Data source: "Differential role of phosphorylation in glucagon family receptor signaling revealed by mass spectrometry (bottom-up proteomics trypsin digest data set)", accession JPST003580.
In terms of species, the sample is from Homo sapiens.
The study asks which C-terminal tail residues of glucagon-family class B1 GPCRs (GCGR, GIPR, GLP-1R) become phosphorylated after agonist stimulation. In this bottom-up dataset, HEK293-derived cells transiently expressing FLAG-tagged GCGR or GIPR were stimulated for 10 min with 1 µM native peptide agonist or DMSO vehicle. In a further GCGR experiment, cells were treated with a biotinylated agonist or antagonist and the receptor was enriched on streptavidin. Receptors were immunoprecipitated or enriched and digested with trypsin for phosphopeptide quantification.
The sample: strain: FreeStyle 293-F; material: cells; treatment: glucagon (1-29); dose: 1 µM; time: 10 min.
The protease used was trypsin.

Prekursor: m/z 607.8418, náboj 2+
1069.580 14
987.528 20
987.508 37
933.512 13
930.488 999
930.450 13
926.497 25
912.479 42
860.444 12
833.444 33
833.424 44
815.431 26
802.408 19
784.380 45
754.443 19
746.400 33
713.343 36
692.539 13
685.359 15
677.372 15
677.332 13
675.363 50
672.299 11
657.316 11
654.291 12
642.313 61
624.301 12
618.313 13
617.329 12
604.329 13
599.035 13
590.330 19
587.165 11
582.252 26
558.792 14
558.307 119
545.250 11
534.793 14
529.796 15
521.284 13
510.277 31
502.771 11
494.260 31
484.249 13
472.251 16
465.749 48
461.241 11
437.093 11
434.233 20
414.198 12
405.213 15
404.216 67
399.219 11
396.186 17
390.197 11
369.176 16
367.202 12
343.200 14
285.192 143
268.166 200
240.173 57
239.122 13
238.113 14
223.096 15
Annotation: 268.17 (b2-NH3) | 285.19 (b2) | 343.20 (int. AASI) | 404.22 (y4) | 414.20 (int. PSAAS) | 465.75 (y10^2+) | 521.28 (y11-NH3^2+) | 529.80 (y11^2+) | 534.79 (b11^2+) | 604.33 (y6) | 675.36 (y7) | 746.40 (y8) | 815.43 (y9-H2O) | 833.44 (y9) | 912.48 (y10-H2O) | 926.50 (b9) | 930.49 (y10)
Hits:
1) [+57.0215]-VKPSAASIDAAK (confidence 65%)
2) VK[+57.0215]PSAASIDAAK (confidence 5%)
3) something else (confidence 30%)
The doubt is over which residue is modified.
Precursor neutral mass: 1213.669 Da